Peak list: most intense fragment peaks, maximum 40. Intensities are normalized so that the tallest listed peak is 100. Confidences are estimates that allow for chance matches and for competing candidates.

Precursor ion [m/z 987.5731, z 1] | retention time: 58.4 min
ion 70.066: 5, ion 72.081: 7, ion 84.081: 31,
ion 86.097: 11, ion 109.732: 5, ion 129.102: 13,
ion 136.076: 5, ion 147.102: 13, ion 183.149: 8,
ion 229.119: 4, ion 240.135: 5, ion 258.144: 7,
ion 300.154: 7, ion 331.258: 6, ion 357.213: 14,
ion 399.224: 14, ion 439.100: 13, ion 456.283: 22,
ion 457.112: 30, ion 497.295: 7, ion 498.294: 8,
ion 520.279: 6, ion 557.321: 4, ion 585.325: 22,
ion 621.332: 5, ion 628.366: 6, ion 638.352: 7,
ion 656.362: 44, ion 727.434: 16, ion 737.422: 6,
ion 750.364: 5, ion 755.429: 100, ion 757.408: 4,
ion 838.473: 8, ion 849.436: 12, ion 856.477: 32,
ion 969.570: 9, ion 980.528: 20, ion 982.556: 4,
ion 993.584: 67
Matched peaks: b2+ at 258.144, b3+ at 357.213, b4+ at 456.283, b5+ at 585.325, b6+ at 656.362, b7+ at 755.429, b8+ at 856.477, b6-H2O+ at 638.352, b7-H2O+ at 737.422, b8-H2O+ at 838.473, a6+ at 628.366, a7+ at 727.434, parent-H2O+ at 969.570, internal EV at 229.119, internal VEA at 300.154, internal VVEA at 399.224, V immonium at 72.081, K-NH3 immonium at 84.081, L/I immonium at 86.097
Candidates:
1) KEVVEAVTI (0.99)
Calculated monoisotopic mass: 986.5648 Da | Share of listed intensity explained: 60% | Protein: Large ribosomal subunit protein uL3 (RPL3, P39023) | Residues whose order the peaks leave open: K1-E2

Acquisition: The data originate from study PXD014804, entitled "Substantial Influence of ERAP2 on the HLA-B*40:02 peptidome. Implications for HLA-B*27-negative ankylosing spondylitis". Material from Homo sapiens was analysed. Experimental condition: strain: HMy2.C1R transfected with HLA-B*40:02; material: B lymphoblastoid cells; extract: HLA class I-bound peptides (W6/32 immunoaffinity, acid elution). There was no protease digestion in this experiment. Run on Q Exactive, fragmented with HCD.